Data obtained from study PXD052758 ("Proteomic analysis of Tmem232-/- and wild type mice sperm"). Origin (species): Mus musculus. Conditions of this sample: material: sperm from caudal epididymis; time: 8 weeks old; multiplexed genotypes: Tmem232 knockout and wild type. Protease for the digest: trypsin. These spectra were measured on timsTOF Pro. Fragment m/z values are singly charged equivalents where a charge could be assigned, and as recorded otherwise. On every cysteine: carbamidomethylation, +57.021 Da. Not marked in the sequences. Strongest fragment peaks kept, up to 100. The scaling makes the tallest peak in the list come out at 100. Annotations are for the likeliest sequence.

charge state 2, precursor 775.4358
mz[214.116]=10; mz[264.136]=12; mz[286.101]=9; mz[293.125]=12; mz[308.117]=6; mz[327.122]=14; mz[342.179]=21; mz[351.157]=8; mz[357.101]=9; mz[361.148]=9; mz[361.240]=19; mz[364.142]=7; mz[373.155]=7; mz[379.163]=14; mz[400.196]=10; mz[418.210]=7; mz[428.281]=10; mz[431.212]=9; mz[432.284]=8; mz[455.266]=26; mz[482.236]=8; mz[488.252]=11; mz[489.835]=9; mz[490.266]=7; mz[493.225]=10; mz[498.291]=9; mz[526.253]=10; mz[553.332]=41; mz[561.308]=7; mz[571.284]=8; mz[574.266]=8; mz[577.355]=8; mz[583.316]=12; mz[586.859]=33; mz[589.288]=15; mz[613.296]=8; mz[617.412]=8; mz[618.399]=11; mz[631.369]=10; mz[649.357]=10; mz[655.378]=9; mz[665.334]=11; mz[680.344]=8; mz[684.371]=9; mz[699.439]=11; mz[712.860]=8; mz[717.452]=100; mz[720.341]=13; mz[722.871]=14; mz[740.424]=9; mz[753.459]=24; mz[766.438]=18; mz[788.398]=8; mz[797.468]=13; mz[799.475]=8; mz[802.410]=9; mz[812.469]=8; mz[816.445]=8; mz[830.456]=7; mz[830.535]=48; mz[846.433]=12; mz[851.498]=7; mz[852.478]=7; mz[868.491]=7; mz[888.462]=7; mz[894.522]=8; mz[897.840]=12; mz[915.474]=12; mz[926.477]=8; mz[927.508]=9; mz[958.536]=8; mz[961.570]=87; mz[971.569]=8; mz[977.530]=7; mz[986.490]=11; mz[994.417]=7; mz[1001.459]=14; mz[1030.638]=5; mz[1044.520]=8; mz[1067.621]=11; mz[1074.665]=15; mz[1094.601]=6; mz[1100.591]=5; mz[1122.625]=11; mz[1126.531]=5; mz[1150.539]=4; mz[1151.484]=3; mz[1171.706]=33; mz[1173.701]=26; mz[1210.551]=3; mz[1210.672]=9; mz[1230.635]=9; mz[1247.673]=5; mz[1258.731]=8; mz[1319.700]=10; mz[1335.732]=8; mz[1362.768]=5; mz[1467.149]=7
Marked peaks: y3 +TLK (361.240), y4 +A (432.284), y7 +TAL (717.452), y8 +L (830.535), y9 +M (961.570), y10 +I (1074.665), y11 +P (1171.706), y12 +S (1258.731), b4 (379.163), b6 +PI (589.288), b7 +M (720.341), y7-18 (699.439), y11-18^2+ (577.355), b4-18 (361.148), b6-18 (571.284), b11-18 (1100.591), a3 (264.136), a6 (561.308), prec-18^2+ (766.438), int PIML (455.266)
Sequence: AGYSPIMLTALATLK (high)
Formula: C71H120N16O20S | Precursor mass error: -1.0 ppm | Explained intensity: 37% | Bonds covered: 8 of 14 | From protein: KN motif and ankyrin repeat domain-containing protein 2 (Kank2, Q8BX02) | Taxon: Mus musculus